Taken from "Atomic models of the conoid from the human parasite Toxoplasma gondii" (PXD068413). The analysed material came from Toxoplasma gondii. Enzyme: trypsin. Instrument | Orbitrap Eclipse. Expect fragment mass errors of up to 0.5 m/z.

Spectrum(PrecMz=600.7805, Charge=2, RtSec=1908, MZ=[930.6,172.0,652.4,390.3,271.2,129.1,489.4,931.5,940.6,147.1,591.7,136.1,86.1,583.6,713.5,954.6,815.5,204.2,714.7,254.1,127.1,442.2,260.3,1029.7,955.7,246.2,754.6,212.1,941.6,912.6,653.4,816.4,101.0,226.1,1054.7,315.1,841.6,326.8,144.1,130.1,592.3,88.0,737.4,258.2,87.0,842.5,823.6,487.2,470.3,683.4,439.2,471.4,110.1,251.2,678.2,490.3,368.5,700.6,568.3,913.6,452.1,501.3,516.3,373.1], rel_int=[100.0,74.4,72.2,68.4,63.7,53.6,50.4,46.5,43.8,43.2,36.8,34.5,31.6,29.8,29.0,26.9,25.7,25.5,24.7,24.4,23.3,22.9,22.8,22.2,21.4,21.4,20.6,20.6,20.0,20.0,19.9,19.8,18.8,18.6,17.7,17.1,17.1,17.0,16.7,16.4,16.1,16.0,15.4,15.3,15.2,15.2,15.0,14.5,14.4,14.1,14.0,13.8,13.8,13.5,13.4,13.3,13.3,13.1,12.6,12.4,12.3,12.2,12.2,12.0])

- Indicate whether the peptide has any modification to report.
  Nope.

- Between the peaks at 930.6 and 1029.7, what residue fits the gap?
  The gap equals 99.1 and corresponds to valine (V), which has a residue mass of 99.1.

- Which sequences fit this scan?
  NGVDYYVGEGK 0.99

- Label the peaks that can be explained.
  147.1 y1, 204.2 y2, 390.3 y4, 489.4 y5, 652.4 y6, 326.8 y6^2, 815.5 y7, 930.6 y8, 1029.7 y9, 172.0 b2, 271.2 b3, 129.1 y1-H2O, 254.1 b3-NH3, 144.1 a2, 591.7 precursor-H2O^2, 136.1 Y immonium, 490.3 y5 iso1, 653.4 y6 iso1, 931.5 y8 iso1

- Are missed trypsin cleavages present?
  None present.